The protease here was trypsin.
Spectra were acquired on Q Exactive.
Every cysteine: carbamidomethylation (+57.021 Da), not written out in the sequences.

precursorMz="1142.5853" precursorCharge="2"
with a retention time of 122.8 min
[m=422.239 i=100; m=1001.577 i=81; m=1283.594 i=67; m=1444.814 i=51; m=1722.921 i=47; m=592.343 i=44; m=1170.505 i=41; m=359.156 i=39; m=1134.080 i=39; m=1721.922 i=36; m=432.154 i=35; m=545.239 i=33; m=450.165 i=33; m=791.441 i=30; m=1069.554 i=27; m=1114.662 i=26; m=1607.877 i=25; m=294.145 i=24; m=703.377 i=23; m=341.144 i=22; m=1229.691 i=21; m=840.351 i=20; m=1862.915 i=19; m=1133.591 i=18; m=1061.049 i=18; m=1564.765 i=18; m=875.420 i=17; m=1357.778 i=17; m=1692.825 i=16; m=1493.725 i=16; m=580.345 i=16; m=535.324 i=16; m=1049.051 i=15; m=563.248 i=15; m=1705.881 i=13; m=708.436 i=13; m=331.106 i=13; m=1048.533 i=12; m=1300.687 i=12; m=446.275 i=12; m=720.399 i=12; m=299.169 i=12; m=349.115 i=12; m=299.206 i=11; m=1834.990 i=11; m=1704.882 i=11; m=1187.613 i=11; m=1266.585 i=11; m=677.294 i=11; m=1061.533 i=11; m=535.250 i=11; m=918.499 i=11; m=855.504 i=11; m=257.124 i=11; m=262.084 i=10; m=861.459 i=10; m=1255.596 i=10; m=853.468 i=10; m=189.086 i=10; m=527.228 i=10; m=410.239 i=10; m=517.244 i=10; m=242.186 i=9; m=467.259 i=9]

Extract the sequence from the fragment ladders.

The precursor, m/z 1142.5853 with charge state 2+, has neutral mass 2283.156 Da.

y series from the C-terminal end, starting value H2O + H+ (19.018):
y2 294.145: +275.127 = a gap (could be F + Q, or K + M(+15.99), in either order)
y3 422.239: +128.094 = K
y4 535.324: +113.085 = L/I
y5 592.343: +57.019 = G
y6 720.399: +128.056 = Q
y7 791.441: +71.042 = A
y9 1001.577: +210.136 = a gap (could be L/I + P, in either order)
y10 1114.662: +113.085 = L/I
y11 1229.691: +115.029 = D
y12 1357.778: +128.087 = K
y13 1444.814: +87.036 = S
y14 1607.877: +163.063 = Y
y15 1721.922: +114.045 = N
y16 1834.990: +113.068 = L/I
Delta mass, final y ion to intact peptide (MH+): 449.17 = an unresolved gap

b ions, from the N-terminus, starting at a proton (1.007):
b2 189.086: +188.079 = a gap (could be G + M, or S + T, in either order)
b3 349.115: +160.029 = C(+57.02)
b4 450.165: +101.050 = T
b5 563.248: +113.083 = L/I
b6 677.294: +114.046 = N
b7 840.351: +163.057 = Y
b? 1170.505: +330.154 = an unresolved gap
b? 1283.594: +113.089 = L/I
b? 1493.725: +210.131 = a gap (could be L/I + P, in either order)
b? 1564.765: +71.040 = A
b? 1692.825: +128.060 = Q
b? 1862.915: +170.090 = a gap (could be A + V, or G + L/I, in either order)
MH+ - H2O - last b ion: 403.24 = an unresolved gap

Together the steps give (188.079 Da)CTLNYSKDL(210.131 Da)AQGLK(275.127 Da), with each open stretch written as its mass. Read L as L or I.

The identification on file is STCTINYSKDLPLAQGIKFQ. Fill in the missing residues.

188.079: ST, 188.080 by calculation
210.131: PL, 210.137 by calculation
275.127: FQ, 275.127 by calculation
The whole peptide comes to 2283.157 Da, against 2283.156 measured.

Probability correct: 99%
Peak annotations: 189.09 is b2, 242.19 is int. IK, 257.12 is int. AQG, 262.08 is int. TC, 294.15 is y2, 299.17 is int. QGI, 299.21 is int. GIK, 331.11 is b3-H2O, 349.12 is b3, 410.24 is int. PLAQ, 422.24 is y3, 432.15 is b4-H2O, 446.28 is int. GIKF, 450.17 is b4, 467.26 is int. PLAQG, 535.25 is a5, 535.32 is y4, 545.24 is b5-H2O, 563.25 is b5, 580.35 is int. PLAQGI, 592.34 is y5, 677.29 is b6, 703.38 is y6-NH3, 720.40 is y6, 791.44 is y7, 840.35 is b7, 861.46 is y15^2, 875.42 is b16^2, 1001.58 is y9, 1048.53 is y18^2, 1061.05 is b19-NH3^2, 1069.55 is b19^2, 1114.66 is y10, 1133.59 is parent-H2O^2, 1134.08 is parent-NH3^2, 1170.51 is b10, 1229.69 is y11, 1255.60 is a11, 1283.59 is b11, 1357.78 is y12, 1444.81 is y13, 1493.73 is b13, 1564.77 is b14, 1607.88 is y14, 1692.83 is b15, 1704.88 is y15-NH3, 1705.88 is y15-NH3+i, 1721.92 is y15, 1722.92 is y15+i, 1834.99 is y16, 1862.92 is b17